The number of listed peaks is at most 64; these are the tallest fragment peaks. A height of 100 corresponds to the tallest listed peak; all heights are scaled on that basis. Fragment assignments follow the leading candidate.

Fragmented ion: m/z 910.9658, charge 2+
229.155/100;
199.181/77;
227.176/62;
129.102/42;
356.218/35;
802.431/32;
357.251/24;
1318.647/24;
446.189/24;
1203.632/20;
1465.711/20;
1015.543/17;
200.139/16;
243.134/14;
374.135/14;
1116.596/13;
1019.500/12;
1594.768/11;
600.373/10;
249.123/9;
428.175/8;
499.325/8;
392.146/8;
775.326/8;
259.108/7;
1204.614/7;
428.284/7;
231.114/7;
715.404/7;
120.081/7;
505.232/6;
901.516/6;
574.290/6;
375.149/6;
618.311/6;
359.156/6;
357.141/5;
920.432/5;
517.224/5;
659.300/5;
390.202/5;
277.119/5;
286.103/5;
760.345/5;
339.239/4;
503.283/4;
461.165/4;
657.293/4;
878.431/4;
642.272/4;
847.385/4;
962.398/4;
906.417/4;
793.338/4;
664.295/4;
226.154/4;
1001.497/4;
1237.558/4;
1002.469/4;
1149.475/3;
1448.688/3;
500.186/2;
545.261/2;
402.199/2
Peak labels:
y2+ +PL 229.16
y3+ +K 357.25
y4+ +A 428.28
y5+ +A 499.33
y6+ +T 600.37
y7+ +D 715.40
y8+ +S 802.43
y9+ +V 901.52
y10+ +N 1015.54
y11+ +T 1116.60
y12+ +S 1203.63
y13+ +D 1318.65
y14+ +F 1465.71
y15+ +E 1594.77
b2+ +LL 227.18
b3+ +E 356.22
b4+ +F 503.28
b5+ +D 618.31
b8+ +STN 920.43
b9+ +V 1019.50
y3-H2O+ 339.24
y14-NH3+ 1448.69
b9-H2O+ 1001.50
b9-NH3+ 1002.47
a2+ 199.18
int. AK 200.14
int. KP 226.15
int. LE 243.13
int. EF-CO 249.12
int. EF-H2O 259.11
int. EF 277.12
int. DTAA 359.16
int. EFD-H2O 374.14
int. SDTA 375.15
int. LEF 390.20
int. EFD 392.15
int. STNV 402.20
int. LEFD 505.23
Imm-F 120.08
First choice: LLEFDSTNVSDTAAKPL 99%
PTMs: none
Molecular formula: C80H129N19O29
Calculated monoisotopic mass: 1819.9204 Da
Precursor mass error: -1.8 ppm
Matched intensity: 78%
From protein: Glycosylated lysosomal membrane protein (GLMP, Q8WWB7)
Order not fixed by the main ion series: P16-L17

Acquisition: Origin (species): Homo sapiens. Fragmented by HCD.